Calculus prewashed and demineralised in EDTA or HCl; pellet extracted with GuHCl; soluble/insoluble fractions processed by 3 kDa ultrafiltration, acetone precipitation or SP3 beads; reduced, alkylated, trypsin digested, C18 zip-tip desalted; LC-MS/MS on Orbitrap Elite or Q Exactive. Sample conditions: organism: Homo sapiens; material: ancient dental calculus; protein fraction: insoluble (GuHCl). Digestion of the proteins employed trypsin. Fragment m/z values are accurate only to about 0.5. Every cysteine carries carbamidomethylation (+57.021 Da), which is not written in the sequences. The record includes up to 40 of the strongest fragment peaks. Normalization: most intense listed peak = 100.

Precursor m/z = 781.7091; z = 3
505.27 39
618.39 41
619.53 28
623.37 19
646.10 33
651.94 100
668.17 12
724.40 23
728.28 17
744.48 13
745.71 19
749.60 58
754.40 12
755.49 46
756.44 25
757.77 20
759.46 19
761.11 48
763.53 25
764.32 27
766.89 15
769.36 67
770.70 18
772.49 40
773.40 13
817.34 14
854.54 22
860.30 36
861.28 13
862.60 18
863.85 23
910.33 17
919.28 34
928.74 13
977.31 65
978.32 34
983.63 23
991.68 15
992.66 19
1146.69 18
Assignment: AVTDPHSGPM[+15.9949]SVYEVHIGSWR isolated at M+2
P(correct): 0.50
Competing matches: AVTDPHSGP[+15.9949]MSVYEVHIGSWR isolated at M+2, 0.30; AVTDP[+15.9949]HSGPMSVYEVHIGSWR isolated at M+2, 0.15
Too few site-determining ions to place the modification firmly.
Measured neutral mass: 2342.105 Da (M+2 peak)
Assignments for the leading candidate: {"505.27": "y4", "618.39": "y5", "623.37": "y10 2+", "744.48": "b14 2+", "755.49": "y6", "756.44": "y6 M+1", "757.77": "y20 3+", "817.34": "y14 2+", "854.54": "y7", "862.60": "b16 2+ or b9", "919.28": "b17 2+", "983.63": "y8", "1146.69": "y9"}